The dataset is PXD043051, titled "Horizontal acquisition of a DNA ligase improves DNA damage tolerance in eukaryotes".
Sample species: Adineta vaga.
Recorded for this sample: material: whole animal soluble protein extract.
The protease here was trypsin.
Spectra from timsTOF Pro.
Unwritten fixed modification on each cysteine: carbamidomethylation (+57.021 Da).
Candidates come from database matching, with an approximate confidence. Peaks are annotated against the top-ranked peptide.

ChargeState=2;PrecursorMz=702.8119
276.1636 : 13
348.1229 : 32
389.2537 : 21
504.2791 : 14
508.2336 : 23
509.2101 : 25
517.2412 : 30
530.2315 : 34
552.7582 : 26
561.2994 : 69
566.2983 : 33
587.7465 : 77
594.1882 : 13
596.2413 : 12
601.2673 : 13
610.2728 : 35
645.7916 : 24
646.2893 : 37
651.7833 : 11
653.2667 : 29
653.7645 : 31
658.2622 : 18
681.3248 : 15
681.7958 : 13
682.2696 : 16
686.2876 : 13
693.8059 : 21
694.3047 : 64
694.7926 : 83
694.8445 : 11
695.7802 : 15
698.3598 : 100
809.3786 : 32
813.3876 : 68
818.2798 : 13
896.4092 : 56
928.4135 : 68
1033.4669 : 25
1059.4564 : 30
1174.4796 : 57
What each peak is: 694.3047 is precursor-NH3²⁺; 896.4092 is y7; 646.2893 is y11²⁺ iso1; 610.2728 is y10²⁺; 566.2983 is y4; 809.3786 is y6; 517.2412 is y8²⁺; 552.7582 is y9²⁺; 509.2101 is b5; 1033.4669 is y8; 645.7916 is y11²⁺; 508.2336 is y8-H2O²⁺; 693.8059 is precursor-H2O²⁺; 681.3248 is y5; 601.2673 is y10-H2O²⁺; 596.2413 is b6
Proposed sequence: NADAHSQDYVER
Assignment confidence: confident, 99%
Alternatives: -
Mods: none
Bonds covered: 8 of 11
Specificity: one end was not made by the enzyme
Residues the ladder does not order: Y9-R12